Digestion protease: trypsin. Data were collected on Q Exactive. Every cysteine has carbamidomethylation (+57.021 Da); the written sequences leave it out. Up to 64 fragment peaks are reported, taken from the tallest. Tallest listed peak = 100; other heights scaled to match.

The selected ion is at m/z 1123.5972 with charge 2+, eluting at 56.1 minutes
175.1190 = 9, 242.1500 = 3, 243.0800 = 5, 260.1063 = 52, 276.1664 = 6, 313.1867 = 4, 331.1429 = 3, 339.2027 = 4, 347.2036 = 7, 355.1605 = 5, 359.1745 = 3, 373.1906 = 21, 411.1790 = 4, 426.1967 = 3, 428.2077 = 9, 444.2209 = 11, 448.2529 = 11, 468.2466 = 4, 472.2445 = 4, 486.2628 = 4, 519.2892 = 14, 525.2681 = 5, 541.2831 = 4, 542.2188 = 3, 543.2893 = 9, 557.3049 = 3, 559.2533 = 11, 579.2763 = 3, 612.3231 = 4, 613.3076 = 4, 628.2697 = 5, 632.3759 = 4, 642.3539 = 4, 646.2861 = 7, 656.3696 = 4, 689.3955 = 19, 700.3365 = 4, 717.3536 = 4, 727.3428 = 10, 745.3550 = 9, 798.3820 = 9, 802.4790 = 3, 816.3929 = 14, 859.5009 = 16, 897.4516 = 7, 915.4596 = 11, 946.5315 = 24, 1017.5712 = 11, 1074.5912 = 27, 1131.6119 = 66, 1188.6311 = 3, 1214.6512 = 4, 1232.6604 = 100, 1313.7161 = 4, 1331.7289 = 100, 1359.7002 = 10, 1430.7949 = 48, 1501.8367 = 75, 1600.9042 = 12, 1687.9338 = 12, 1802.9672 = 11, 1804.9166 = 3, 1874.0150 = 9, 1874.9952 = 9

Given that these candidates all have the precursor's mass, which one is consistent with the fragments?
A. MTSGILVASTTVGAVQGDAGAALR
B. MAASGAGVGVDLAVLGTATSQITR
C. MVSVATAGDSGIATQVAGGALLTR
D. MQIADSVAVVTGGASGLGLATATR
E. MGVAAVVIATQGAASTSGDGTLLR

Which one? D, MQIADSVAVVTGGASGLGLATATR.

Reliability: 99%
Labelled peaks: y1 +R = 175.1190; y2 +T = 276.1664; y3 +A = 347.2036; y4 +T = 448.2529; y5 +A = 519.2892; y6 +L = 632.3759; y7 +G = 689.3955; y8 +L = 802.4790; y9 +G = 859.5009; y10 +S = 946.5315; y11 +A = 1017.5712; y12 +G = 1074.5912; y13 +G = 1131.6119; y14 +T = 1232.6604; y15 +V = 1331.7289; y16 +V = 1430.7949; y17 +A = 1501.8367; y18 +V = 1600.9042; y19 +S = 1687.9338; y20 +D = 1802.9672; y21 +A = 1874.0150; b2 +MQ = 260.1063; b3 +I = 373.1906; b5 +AD = 559.2533; b6 +S = 646.2861; b7 +V = 745.3550; b8 +A = 816.3929; b9 +V = 915.4596; y13-H2O^2 = 557.3049; y14-H2O = 1214.6512; y15-H2O = 1313.7161; b2-NH3 = 243.0800; b7-H2O = 727.3428; b8-H2O = 798.3820; b9-H2O = 897.4516; int(QI) = 242.1500; int(QIA) = 313.1867